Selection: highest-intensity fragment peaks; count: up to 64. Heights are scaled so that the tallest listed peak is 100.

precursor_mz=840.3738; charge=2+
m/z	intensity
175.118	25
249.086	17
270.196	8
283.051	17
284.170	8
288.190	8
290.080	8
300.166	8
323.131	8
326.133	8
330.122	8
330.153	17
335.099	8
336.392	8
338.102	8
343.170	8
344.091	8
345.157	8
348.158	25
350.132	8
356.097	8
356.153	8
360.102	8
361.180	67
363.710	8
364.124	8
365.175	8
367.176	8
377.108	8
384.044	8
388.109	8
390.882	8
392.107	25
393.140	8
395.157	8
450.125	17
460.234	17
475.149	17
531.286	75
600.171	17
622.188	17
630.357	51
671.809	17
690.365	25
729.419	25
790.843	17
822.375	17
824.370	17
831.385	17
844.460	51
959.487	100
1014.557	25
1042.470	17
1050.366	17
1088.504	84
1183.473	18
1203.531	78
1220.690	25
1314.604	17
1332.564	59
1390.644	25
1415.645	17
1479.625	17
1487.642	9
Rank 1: VTM[Oxidation]EDEDDVVAVADR
Est. probability: 0.99
Mods: oxidation on M3
Calculated mass: 1678.7356 Da
Precursor mass error: -1.5 ppm
Intensity explained: 52%
Bond coverage: 12 of 14
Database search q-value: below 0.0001
Precursor neutral mass: 1678.733 Da
Order not shown by the fragments: A11-V12, A13-D14
Explained peaks: y(1) 175.118 | b(3)-H2O 330.153 | y(3)-H2O 343.170 | b(3) 348.158 | internal-DED 360.102 | y(3) 361.180 | y(5) 531.286 | y(6) 630.357 | y(7) 729.419 | y(14)^2 790.843 | parent-H2O^2 831.385 | y(8) 844.460 | y(9) 959.487 | y(10) 1088.504 | y(11) 1203.531 | y(12)-H2O 1314.604 | y(13) 1479.625 | b(14)-H2O 1487.642

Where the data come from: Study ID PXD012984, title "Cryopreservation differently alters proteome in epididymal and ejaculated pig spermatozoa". Organism: Sus scrofa domesticus. Conditions of this sample: material: spermatozoa. The protease used was trypsin. These spectra were measured on TripleTOF 5600.